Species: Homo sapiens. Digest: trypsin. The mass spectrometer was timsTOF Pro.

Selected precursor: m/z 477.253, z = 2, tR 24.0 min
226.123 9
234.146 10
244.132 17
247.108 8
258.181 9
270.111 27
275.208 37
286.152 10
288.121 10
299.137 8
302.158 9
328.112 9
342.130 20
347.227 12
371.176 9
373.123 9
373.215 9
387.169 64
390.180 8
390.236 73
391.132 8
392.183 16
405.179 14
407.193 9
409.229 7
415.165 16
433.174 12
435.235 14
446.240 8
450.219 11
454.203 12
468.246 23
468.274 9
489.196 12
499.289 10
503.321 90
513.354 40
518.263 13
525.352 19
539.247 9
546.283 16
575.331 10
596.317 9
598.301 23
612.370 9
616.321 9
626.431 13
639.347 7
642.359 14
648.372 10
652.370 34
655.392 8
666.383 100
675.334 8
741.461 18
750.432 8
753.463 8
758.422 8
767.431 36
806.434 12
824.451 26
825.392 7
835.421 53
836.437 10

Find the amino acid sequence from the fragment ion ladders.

Charge 2+ and m/z 477.253 put the neutral mass of the precursor at 952.491 Da.

In the y series, reading runs from the C-terminus and begins at water plus a proton (19.018):
y2 275.208: +256.190 = maybe K + K
y3 390.236: +115.028 = D
y4 503.321: +113.085 = L/I
y5 666.383: +163.062 = Y
y6 767.431: +101.048 = T
y7 824.451: +57.020 = G
MH+ exceeds the last y ion by 129.05, corresponding to E

So far the sequence reads EGTYLD[gap 256.190], with masses in place of the unread parts. Each L may be isoleucine.

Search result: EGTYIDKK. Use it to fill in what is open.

KK accounts for the 256.190 gap (calc. 256.190).
Peptide mass: 952.487 Da (calculated).

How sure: 0.99
Matched peaks: 275.208 (y2); 390.236 (y3); 503.321 (y4); 666.383 (y5); 767.431 (y6); 824.451 (y7); 288.121 (b3); 258.181 (y2-NH3); 373.215 (y3-NH3); 648.372 (y5-H2O); 806.434 (y7-H2O); 270.111 (b3-H2O); 433.174 (b4-H2O); 468.246 (precursor-H2O++); 392.183 (YID internal)